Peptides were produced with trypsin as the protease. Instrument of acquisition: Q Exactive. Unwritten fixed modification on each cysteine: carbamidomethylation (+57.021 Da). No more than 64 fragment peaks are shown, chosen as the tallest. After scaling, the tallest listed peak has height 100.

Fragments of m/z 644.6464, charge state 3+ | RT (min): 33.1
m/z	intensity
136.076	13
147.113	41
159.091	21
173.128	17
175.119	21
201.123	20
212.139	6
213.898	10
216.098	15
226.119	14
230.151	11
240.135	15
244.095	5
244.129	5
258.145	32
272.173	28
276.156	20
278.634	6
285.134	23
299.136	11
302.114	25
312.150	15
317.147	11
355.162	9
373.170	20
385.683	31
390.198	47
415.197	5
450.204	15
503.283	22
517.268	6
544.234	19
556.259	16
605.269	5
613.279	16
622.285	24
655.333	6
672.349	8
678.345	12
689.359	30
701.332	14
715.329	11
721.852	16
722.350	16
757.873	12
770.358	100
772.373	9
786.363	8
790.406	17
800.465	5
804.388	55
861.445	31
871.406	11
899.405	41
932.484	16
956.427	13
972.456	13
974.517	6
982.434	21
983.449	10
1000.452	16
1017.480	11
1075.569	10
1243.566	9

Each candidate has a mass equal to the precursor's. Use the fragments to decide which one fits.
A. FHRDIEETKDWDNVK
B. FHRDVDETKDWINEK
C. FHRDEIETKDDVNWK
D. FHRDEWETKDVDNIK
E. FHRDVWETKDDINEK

Selected: B, FHRDVDETKDWINEK. Ion types: b and y; matched: 4 for A, 20 for B, 4 for C, 5 for D and 10 for E.

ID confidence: confident
Fragment annotation: y1 (147.113), y2 (276.156), y3 (390.198), y4 (503.283), y5 (689.359), y6 (804.388), y7 (932.484), y8^2 (517.268), b2 (285.134), b4 (556.259), b4^2 (278.634), b5 (655.333), b6 (770.358), b6^2 (385.683), b7 (899.405), b7^2 (450.204), b8 (1000.452), b10 (1243.566), b10^2 (622.285), b11^2 (715.329), y2-18 (258.145), y3-17 (373.170), b8-18 (982.434), b10-18^2 (613.279), a7 (871.406), a8 (972.456), int(TK-18) (212.139), int(NE-28) (216.098), int(TK) (230.151), int(NE) (244.095), int(KD) (244.129), int(DW) (302.114), int(DWI) (415.197), imm. W (159.091)